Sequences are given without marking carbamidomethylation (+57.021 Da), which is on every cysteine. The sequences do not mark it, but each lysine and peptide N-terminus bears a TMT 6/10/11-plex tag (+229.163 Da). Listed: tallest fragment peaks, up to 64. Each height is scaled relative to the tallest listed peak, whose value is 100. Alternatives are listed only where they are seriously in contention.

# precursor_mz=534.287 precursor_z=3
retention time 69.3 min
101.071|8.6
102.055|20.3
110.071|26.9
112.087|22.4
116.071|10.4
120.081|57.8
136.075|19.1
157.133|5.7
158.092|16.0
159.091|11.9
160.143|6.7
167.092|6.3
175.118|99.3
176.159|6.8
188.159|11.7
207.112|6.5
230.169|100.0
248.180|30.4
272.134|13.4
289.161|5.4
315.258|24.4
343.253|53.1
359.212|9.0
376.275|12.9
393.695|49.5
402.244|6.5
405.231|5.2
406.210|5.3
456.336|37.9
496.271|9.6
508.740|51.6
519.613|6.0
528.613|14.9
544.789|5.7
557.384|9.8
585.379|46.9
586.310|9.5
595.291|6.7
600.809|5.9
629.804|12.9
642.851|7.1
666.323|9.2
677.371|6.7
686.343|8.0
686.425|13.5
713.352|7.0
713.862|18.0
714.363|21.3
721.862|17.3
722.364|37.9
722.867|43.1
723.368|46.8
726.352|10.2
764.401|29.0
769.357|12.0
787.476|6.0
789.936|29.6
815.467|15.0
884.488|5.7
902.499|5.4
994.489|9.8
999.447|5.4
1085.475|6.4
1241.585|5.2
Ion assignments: 101.07 [Q immonium], 102.06 [E immonium], 112.09 [R-17 immonium], 120.08 [F immonium], 158.09 [y1-17], 175.12 [y1], 230.17 [tag ion], 272.13 [y2-17], 289.16 [y2], 315.26 [a1], 343.25 [b1], 402.24 [y3], 456.34 [b2], 508.74 [y8^2+], 528.61 [precursor-17^3+], 557.38 [a3], 585.38 [b3], 629.80 [y10^2+], 677.37 [y5], 686.43 [b4], 764.40 [y6], 999.45 [y8-17]
Likeliest peptide: LLETESFQLNR with a sodium ion in place of a proton (+21.982 Da) (unlocalised) (90%)
From protein: Acetyl-CoA carboxylase 1 (Acaca, Q5SWU9)
Protein positions: 596-606
Neutral mass: 1599.839 Da

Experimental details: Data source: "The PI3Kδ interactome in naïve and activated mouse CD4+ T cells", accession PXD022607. The origin of the sample is Mus musculus. The sample: material: CD4+ T cell blasts; extract: streptavidin affinity purification; mixed: p110δ-AviTag vs control pull-down, unstimulated vs TCR-stimulated. For digestion, trypsin was used. These are HCD spectra acquired on Q Exactive Plus.